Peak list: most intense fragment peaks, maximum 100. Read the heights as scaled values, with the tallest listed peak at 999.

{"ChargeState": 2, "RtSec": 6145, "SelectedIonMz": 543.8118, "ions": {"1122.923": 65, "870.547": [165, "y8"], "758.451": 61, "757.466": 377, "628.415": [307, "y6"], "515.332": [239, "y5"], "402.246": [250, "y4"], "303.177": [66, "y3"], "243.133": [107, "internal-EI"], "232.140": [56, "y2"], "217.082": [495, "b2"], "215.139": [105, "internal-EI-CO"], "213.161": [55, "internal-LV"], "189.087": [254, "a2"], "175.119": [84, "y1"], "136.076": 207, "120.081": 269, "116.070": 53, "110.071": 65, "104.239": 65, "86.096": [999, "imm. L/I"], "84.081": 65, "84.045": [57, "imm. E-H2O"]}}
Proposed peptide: SEIELLVAGR
Conf.: 0.99
PTMs: none | Monoisotopic mass: 1085.6081 Da | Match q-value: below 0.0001 | Protein: AO13 ankyrin (unc-44, Q17343)

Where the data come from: Sample species: Caenorhabditis elegans. Recorded for this sample: material: whole animals, neuronal proteins labelled by TurboID; genotype: pan-neuronal pkc-1(A160E) gain of function; pan-neuronal TurboID; time: young adult; extract: streptavidin-enriched proteins, total peptides. Protein cleavage by trypsin. How were the spectra acquired? On Q Exactive HF, using HCD.